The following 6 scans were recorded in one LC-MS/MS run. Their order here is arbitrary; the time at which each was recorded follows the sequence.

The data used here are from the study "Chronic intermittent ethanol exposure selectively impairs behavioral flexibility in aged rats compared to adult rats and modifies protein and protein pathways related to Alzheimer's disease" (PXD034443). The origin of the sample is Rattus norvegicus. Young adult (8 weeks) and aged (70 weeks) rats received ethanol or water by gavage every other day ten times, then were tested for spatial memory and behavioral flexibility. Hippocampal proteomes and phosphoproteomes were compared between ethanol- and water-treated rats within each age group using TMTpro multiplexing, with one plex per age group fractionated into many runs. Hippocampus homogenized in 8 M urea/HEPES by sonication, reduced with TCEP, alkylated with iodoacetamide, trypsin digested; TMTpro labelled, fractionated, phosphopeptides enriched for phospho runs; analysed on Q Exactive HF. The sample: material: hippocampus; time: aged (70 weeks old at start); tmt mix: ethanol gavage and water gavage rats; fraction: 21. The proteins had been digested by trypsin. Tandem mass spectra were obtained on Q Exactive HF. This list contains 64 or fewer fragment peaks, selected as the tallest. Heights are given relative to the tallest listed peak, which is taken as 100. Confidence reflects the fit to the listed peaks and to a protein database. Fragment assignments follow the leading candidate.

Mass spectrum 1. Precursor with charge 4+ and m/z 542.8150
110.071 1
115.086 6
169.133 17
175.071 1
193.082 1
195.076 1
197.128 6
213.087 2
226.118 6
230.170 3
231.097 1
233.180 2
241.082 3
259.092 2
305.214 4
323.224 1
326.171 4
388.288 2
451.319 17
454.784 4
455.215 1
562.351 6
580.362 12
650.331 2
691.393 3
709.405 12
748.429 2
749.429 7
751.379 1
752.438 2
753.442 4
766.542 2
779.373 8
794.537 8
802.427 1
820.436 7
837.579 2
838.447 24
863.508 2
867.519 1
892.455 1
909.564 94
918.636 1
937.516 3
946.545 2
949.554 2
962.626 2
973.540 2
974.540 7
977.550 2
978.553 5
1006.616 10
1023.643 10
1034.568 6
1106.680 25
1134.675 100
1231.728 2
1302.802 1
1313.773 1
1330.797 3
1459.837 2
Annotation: 451.319 = y1, 580.362 = y2, 709.405 = y3, 838.447 = y4, 937.516 = y5, 1034.568 = y6, 794.537 = b2, 909.564 = b3, 1006.616 = b4, 1134.675 = b5, 1231.728 = b6, 1330.797 = b7, 1459.837 = b8, 562.351 = y2-H2O, 691.393 = y3-H2O, 820.436 = y4-H2O, 1313.773 = b7-NH3, 766.542 = a2, 1106.680 = a5, 1302.802 = a7, 169.133 = internal PV-CO, 197.128 = internal PV, 213.087 = internal DP, 226.118 = internal PQ, 231.097 = internal EE-CO, 241.082 = internal EE-H2O, 259.092 = internal EE, 326.171 = internal PVE, 455.215 = internal PVEE, 305.214 = intact tag
Candidates:
* (+304.21)-GK(+304.21)DPQPVEEEK(+304.21) (very high)
tR = 35.4 min

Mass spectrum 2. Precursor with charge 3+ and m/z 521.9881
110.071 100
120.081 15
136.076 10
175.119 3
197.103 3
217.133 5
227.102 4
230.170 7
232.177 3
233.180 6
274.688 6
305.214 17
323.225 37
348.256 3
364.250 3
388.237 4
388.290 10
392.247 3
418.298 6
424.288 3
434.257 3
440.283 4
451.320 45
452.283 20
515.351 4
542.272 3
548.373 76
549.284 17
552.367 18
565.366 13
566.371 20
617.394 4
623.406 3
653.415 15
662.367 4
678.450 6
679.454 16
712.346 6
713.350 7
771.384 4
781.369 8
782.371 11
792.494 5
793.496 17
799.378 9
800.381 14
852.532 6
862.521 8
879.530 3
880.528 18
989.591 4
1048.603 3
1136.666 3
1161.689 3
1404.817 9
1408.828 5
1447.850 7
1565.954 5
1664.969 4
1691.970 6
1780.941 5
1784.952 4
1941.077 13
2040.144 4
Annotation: 451.320 = y1, 548.373 = y2, 274.688 = y2 2+, 452.283 = b1, 565.366 = b2, 678.450 = b3, 792.494 = b4, 879.530 = b5, 424.288 = a1, 110.071 = H immonium, 120.081 = F immonium, 305.214 = intact tag
Candidates:
* (+304.21)-FIINSHPK(+304.21) (very high)
tR = 48.1 min

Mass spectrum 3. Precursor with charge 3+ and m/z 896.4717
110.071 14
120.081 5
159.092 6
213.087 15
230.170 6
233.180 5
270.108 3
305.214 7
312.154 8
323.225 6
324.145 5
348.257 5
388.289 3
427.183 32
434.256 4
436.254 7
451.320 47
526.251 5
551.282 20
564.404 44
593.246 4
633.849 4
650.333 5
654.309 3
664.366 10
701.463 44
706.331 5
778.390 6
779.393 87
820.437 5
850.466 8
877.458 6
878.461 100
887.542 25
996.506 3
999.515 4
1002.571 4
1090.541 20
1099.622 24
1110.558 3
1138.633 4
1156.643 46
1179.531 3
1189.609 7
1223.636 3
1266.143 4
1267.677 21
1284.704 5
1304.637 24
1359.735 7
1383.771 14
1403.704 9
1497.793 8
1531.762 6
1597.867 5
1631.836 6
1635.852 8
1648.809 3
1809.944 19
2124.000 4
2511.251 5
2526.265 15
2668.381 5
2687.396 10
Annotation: 451.320 = y1, 564.404 = y2, 701.463 = y3, 887.542 = y4, 1002.571 = y5, 1099.622 = y6, 1156.643 = y7, 1284.704 = y8, 1383.771 = y9, 1597.867 = y11, 1809.944 = y13, 436.254 = b1, 551.282 = b2, 664.366 = b3, 779.393 = b4, 878.461 = b5, 1090.541 = b7, 1189.609 = b8, 1304.637 = b9, 1403.704 = b10, 1531.762 = b11, 2124.000 = b16, 1138.633 = y7-H2O, 1267.677 = y8-NH3, 633.849 = y8-H2O 2+, 850.466 = a5, 2687.396 = precursor, 213.087 = internal PD, 270.108 = internal GPD, 312.154 = internal DVP, 324.145 = internal WH, 427.183 = internal DVPD, 526.251 = internal PDVDV, 654.309 = internal PDVDVQ, 110.071 = H immonium, 159.092 = W immonium, 305.214 = intact tag
Candidates:
* (+304.21)-MDIDVPDVDVQGPDWHLK(+304.21) (very high)
tR = 85.7 min

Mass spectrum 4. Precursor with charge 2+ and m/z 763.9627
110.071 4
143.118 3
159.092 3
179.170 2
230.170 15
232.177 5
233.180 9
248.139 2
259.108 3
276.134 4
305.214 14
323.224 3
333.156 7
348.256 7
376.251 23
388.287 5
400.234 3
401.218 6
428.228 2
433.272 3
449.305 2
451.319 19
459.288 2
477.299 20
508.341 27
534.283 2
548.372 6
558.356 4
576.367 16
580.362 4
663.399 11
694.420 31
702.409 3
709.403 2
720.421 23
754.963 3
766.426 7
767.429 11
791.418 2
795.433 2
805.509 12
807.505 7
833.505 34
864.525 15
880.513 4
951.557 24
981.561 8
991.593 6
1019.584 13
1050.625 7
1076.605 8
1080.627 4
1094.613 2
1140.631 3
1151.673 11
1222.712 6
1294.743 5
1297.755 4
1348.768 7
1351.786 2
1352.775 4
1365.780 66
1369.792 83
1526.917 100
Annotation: 451.319 = y1, 508.341 = y2, 694.420 = y3, 807.505 = y4, 864.525 = y5, 951.557 = y6, 1050.625 = y7, 1151.673 = y8, 376.251 = b1, 477.299 = b2, 576.367 = b3, 663.399 = b4, 720.421 = b5, 833.505 = b6, 1019.584 = b7, 1076.605 = b8, 459.288 = b2-H2O, 558.356 = b3-H2O, 702.409 = b5-H2O, 348.256 = a1, 449.305 = a2, 548.372 = a3, 805.509 = a6, 991.593 = a7, 754.963 = precursor-H2O 2+, 1526.917 = precursor, 159.092 = W immonium, 305.214 = intact tag
Candidates:
* (+304.21)-ATVSGLWGK(+304.21) (very high)
tR = 67.4 min

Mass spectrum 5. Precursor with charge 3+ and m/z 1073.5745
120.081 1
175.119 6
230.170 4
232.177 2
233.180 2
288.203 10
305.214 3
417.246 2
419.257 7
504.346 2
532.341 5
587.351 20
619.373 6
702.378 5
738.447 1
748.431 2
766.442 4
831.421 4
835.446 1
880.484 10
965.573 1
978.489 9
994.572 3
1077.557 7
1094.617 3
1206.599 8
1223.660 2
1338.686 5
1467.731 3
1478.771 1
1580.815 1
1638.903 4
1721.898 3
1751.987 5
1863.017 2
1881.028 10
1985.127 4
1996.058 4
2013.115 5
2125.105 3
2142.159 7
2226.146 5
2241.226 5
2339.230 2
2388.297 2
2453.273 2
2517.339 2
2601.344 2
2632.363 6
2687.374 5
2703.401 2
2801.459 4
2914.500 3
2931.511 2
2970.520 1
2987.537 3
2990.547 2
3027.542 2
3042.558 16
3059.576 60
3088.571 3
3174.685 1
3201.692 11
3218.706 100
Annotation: 175.119 = y1, 288.203 = y2, 417.246 = y3, 587.351 = y5, 702.378 = y6, 831.421 = y7, 978.489 = y8, 1077.557 = y9, 1206.599 = y10, 1638.903 = y11, 1751.987 = y12, 1881.028 = y13, 1996.058 = y14, 2125.105 = y15, 2226.146 = y16, 2339.230 = y17, 2453.273 = y18, 2687.374 = y20, 419.257 = b1, 532.341 = b2, 619.373 = b3, 766.442 = b4, 880.484 = b5, 1094.617 = b7, 1223.660 = b8, 1338.686 = b9, 1467.731 = b10, 1580.815 = b11, 2013.115 = b12, 2142.159 = b13, 2241.226 = b14, 2388.297 = b15, 2517.339 = b16, 2632.363 = b17, 2703.401 = b18, 2931.511 = b20, 1863.017 = y13-H2O, 748.431 = b4-H2O, 2914.500 = b20-NH3, 504.346 = a2, 738.447 = a4, 1985.127 = a12, 3218.706 = precursor, 120.081 = F immonium, 305.214 = intact tag
Candidates:
* (+304.21)-NLSFNITEDELK(+304.21)EVFEDAVEIR (very high)
tR = 103.2 min

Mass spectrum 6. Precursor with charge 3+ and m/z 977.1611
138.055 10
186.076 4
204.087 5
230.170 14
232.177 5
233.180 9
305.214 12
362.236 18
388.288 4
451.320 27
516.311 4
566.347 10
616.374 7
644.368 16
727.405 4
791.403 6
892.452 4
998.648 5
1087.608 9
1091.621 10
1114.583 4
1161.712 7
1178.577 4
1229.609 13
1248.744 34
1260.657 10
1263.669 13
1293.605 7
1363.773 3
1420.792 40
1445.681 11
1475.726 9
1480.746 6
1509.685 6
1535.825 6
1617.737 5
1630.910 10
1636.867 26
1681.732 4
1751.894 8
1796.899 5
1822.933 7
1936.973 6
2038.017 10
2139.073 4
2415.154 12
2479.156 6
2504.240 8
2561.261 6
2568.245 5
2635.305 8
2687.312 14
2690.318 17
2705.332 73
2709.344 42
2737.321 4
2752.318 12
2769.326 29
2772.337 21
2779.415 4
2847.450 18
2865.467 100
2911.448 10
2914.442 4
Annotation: 451.320 = y1, 566.347 = y2, 998.648 = y3, 1161.712 = y4, 1248.744 = y5, 1363.773 = y6, 1420.792 = y7, 1535.825 = y8, 1636.867 = y9, 1751.894 = y10, 1822.933 = y11, 1936.973 = y12, 2038.017 = y13, 2139.073 = y14, 2568.245 = y18, 362.236 = b1, 516.311 = b3, 644.368 = b4, 791.403 = b5, 892.452 = b6, 1178.577 = b9, 1293.605 = b10, 1509.685 = b12, 1681.732 = b14, 2479.156 = b18, 2504.240 = y18-CH4SO, 727.405 = b5-CH4SO, 1114.583 = b9-CH4SO, 1229.609 = b10-CH4SO, 1445.681 = b12-CH4SO, 1617.737 = b14-CH4SO, 2415.154 = b18-CH4SO, 616.374 = a4, 305.214 = intact tag
Candidates:
* (+304.21)-GPGQM(+15.99)TTNADTDGDSYK(+304.21)DK(+304.21) (very high)
tR = 37.0 min